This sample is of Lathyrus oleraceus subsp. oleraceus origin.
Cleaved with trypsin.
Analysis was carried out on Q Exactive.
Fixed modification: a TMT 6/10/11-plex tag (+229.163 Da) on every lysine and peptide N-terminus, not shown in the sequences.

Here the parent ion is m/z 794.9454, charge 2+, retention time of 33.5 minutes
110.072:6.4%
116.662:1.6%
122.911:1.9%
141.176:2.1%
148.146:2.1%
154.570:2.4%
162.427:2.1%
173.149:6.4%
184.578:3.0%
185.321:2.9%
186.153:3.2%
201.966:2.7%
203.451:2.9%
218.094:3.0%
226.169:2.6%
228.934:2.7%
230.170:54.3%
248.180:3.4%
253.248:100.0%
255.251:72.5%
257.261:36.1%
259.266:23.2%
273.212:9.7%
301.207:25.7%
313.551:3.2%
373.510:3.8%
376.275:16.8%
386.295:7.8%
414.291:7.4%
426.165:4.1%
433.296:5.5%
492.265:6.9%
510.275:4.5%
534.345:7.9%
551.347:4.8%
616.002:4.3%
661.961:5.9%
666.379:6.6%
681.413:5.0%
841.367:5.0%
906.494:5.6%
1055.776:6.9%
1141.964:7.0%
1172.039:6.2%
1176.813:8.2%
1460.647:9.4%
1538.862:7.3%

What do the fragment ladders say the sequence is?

Charge 2+ and m/z 794.9454 put the neutral mass of the precursor at 1587.876 Da.

We read the y series from the C-terminus, starting from water plus a proton (19.018):
y1 376.275: +357.257 = K(+229.16)
y2 433.296: +57.021 = G
y3 534.345: +101.049 = T
y4 681.413: +147.068 = F
What is left from the last y ion to MH+: 907.47 = a gap of unknown composition

Take a proton (1.007) as the start and read the b series from the N-terminus:
b1 301.207: +300.200 = A with the terminal +229.16
b2 414.291: +113.084 = L/I
b3 551.347: +137.056 = H
b4 666.379: +115.032 = D

Across the two ladders, b 666.379 to the complement of y 681.413: 242.10 = possibly N + Q (order not shown)

These singly charged ions give only part of the sequence: ALHD(242.10 Da)FTGK. Mass does not tell L from I, so L stands for either.

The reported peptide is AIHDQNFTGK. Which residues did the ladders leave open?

242.10 Da is QN, whose residues add up to 242.102.
Calculated mass 1587.877 Da; observed 1587.876 Da.

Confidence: firm, 99%
Fragment assignments: 376.28 y1, 433.30 y2, 534.35 y3, 681.41 y4, 301.21 b1, 414.29 b2, 551.35 b3, 666.38 b4, 906.49 y6-NH3, 273.21 a1, 386.30 a2, 110.07 imm(H), 230.17 whole tag